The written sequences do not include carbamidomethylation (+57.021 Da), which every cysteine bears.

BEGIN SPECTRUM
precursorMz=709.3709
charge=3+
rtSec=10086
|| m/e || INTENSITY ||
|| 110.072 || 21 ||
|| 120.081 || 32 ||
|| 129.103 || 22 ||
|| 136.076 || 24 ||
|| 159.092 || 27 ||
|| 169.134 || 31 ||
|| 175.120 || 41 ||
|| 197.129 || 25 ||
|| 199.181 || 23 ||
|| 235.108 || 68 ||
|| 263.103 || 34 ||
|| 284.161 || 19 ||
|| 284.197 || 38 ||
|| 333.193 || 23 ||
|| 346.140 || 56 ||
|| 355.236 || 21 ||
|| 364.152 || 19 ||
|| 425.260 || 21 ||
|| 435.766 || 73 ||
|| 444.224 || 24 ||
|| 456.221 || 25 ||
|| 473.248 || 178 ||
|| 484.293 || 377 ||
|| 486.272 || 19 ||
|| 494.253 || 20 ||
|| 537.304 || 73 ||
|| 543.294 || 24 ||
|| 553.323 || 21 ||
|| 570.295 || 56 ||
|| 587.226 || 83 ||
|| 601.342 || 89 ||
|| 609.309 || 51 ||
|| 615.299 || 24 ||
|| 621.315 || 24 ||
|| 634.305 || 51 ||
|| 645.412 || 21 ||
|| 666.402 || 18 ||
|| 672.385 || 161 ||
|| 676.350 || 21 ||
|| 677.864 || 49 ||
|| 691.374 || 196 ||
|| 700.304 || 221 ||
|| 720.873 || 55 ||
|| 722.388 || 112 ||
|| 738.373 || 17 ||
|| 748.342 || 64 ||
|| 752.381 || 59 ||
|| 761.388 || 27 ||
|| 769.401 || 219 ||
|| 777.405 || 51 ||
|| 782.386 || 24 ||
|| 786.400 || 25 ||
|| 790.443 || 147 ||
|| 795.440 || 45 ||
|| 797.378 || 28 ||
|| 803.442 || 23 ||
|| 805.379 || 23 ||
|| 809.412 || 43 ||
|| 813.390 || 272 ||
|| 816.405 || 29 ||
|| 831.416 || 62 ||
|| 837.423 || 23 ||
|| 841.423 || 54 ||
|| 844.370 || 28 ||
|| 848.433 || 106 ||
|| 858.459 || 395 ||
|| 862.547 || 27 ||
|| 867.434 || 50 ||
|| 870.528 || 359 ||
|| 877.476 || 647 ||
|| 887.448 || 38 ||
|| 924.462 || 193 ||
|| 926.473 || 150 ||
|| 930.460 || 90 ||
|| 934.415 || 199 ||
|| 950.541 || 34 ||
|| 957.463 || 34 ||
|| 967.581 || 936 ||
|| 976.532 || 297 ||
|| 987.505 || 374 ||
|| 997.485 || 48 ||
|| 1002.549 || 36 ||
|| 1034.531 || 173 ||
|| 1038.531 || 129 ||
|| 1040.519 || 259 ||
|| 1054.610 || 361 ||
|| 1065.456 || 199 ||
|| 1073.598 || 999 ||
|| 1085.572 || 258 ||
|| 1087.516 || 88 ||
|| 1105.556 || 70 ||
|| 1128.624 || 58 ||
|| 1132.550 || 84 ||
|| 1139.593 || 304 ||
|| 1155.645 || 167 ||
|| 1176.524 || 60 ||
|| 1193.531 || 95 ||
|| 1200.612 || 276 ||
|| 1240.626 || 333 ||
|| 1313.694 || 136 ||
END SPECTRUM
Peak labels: 175.120 = y1 +R, 473.248 = y4 +PSN, 601.342 = y5 +K, 672.385 = y6 +A, 858.459 = y7 +W, 987.505 = y8 +E, 494.253 = y8^2, 1200.612 = y10 +NV, 1313.694 = y11 +L, 587.226 = b5, 700.304 = b6 +L, 813.390 = b7 +L, 926.473 = b8 +L, 1040.519 = b9 +N, 1139.593 = b10 +V, 570.295 = b10^2, 456.221 = y4-NH3, 841.423 = y7-NH3, 867.434 = b15-NH3^2, 110.072 = immonium H, 136.076 = immonium Y, 159.092 = immonium W
Proposed sequence: HGYDNLLLNVEWAKPSNR
How sure: fairly confident, 90%
PTMs: none
Chemical formula: C95H144N28O28
Calculated monoisotopic mass: 2125.0705 Da
Explained intensity: 27%
Bonds covered: 11 of 17
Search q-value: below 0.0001
From protein: Eukaryotic translation initiation factor 3 subunit G (BN1205_013280, A0A0F7UU07)
Protein positions: 258-275
Organism: Toxoplasma gondii
Residues the ladder does not order: H1-N5, P15-N17
Probably mixed in: DFTSPPQMIIIR, charge 2, m/z 709.38; its peaks: 263.103 = b2, 364.152 = b3, 645.412 = y5, 870.528 = y7, 967.581 = y8, 1054.610 = y9

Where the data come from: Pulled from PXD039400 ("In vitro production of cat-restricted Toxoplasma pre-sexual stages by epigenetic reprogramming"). Species in the dataset: Homo sapiens and Toxoplasma gondii RH. enzyme=trypsin. Instrument of acquisition: Q Exactive HF.